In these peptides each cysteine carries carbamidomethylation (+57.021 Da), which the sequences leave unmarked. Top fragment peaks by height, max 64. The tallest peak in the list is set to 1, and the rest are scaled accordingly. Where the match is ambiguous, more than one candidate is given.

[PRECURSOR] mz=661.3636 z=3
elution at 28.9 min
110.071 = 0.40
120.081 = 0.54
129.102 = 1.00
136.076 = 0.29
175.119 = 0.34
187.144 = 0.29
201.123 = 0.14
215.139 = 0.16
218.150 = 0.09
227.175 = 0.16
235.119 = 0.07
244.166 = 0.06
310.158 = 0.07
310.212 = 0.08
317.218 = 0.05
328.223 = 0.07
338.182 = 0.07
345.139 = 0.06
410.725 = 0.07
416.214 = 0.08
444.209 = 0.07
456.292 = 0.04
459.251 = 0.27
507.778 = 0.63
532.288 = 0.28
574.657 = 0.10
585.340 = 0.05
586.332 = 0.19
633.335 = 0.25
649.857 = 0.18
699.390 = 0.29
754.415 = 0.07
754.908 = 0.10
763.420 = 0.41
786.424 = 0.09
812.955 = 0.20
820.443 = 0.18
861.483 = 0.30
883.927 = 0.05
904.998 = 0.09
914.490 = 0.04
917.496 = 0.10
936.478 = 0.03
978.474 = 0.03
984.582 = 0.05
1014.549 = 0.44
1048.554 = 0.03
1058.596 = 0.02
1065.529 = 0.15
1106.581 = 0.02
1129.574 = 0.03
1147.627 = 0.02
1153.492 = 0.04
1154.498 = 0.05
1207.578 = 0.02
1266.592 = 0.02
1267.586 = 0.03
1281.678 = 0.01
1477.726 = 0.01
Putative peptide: ILTLGLNQDPPPHPSNLR, probability 0.90
Molecular formula: C88H144N26O26
Calculated monoisotopic mass: 1981.0745 Da
Precursor error: -2.8 ppm
Bond coverage: 8 of 17
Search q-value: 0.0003
Protein match: Rabenosyn-5 (RBSN, Q9H1K0)
Position in protein: 336-353
Species: Homo sapiens
Precursor neutral mass: 1981.069 Da
Order taken from the database: L4-Q8, P12-H13, P14-L17
Peak identities:
imm. H	110.07
y1	175.12
b2	227.18
b3-H2O	310.21
b3	328.22
y7++	410.73
y8++	459.25
y9++	507.78
y5	586.33
y7	820.44
y8	917.50
y9	1014.55
y10	1129.57

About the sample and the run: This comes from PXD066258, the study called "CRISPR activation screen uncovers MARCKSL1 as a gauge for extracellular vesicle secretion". Sample origin: Homo sapiens. The study asks how cells balance plasma membrane budding and late endosome fusion in extracellular vesicle release, following up a CRISPRa screen that identified MARCKSL1 as a regulator of CD63 surface display. These runs are gel bands from TurboID proximity biotinylation pull-downs used to find MARCKSL1 interaction partners in human cells. Proteolysis: trypsin. Spectra were acquired by HCD fragmentation.